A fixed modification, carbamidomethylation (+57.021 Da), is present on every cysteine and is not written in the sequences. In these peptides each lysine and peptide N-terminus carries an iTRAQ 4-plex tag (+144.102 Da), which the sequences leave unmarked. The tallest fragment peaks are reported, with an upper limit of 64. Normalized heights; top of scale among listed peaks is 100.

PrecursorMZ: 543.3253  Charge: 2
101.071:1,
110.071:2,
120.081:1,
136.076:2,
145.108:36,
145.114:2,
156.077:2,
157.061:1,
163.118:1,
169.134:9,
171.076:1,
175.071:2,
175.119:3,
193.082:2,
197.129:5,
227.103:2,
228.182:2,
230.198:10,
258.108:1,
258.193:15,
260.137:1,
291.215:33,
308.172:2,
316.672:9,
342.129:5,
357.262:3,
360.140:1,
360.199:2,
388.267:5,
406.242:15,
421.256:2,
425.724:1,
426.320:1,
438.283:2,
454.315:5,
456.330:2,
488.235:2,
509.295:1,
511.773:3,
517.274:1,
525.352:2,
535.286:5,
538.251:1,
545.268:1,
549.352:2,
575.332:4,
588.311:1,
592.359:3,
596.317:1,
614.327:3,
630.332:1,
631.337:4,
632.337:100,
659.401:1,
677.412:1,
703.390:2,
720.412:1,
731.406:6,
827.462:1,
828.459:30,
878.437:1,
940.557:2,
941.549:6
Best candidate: IPVPEDK
Est. probability: 99%
Monoisotopic mass: 1084.6372 Da; Share of listed intensity explained: 77%; Backbone bonds with an ion: 6 of 6; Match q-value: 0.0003; Protein's organism: Mus musculus
Marked peaks: 145.108 intact tag | 169.134 internal PV-CO | 197.129 internal PV | 227.103 internal PE | 230.198 a1 | 258.193 b1 | 291.215 y1 | 316.672 y4²⁺ | 342.129 internal PED | 406.242 y2 | 426.320 a3 | 454.315 b3 | 517.274 y3-H2O | 535.286 y3 | 538.251 internal PVPED | 614.327 y4-H2O | 632.337 y4 | 731.406 y5 | 828.459 y6

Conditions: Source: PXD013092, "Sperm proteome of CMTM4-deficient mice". Species of origin: Mus musculus. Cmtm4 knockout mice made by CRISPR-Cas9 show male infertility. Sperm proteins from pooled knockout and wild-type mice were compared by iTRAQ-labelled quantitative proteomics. Sample conditions: material: sperm; itraq mix: Cmtm4 knockout and wild type. Enzyme used for proteolysis: trypsin. MS/MS acquired on Q Exactive.